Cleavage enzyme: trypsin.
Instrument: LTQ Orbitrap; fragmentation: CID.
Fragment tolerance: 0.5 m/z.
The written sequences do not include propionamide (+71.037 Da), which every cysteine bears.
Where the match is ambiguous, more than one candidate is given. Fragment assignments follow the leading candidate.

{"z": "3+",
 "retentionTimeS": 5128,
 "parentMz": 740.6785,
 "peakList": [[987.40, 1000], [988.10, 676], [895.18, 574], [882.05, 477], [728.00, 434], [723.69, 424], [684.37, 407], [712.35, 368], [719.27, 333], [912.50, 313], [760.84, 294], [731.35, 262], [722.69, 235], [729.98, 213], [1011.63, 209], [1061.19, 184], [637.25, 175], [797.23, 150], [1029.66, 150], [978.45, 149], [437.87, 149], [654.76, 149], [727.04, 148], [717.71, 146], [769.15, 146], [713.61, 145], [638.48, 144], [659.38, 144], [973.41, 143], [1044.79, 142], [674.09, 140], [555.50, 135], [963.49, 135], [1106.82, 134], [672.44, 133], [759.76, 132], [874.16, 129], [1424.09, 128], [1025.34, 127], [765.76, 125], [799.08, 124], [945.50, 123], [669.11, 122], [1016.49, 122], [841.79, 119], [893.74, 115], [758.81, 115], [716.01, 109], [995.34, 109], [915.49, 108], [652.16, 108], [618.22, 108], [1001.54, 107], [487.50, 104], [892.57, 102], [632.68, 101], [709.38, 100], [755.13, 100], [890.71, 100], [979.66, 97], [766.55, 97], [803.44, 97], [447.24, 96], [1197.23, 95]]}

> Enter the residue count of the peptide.
Residue count: 18.

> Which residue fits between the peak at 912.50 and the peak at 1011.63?
Gap 99.13: valine (V), residue mass 99.07.

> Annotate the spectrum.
{"684.37": "y5", "912.50": "y7", "1011.63": "y8", "728.00": "y12++", "841.79": "y14++", "987.40": "y16++", "1061.19": "y17++", "712.35": "b12++", "769.15": "b13++", "654.76": "b11++ or y11-H2O++"}

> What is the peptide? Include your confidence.
VM[+15.9949]YENIKEDAVDLCYEAK - 0.99

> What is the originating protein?
DUF1490 domain-containing protein (CPZ25_006120, A0A4P9C696), residues 52 to 69.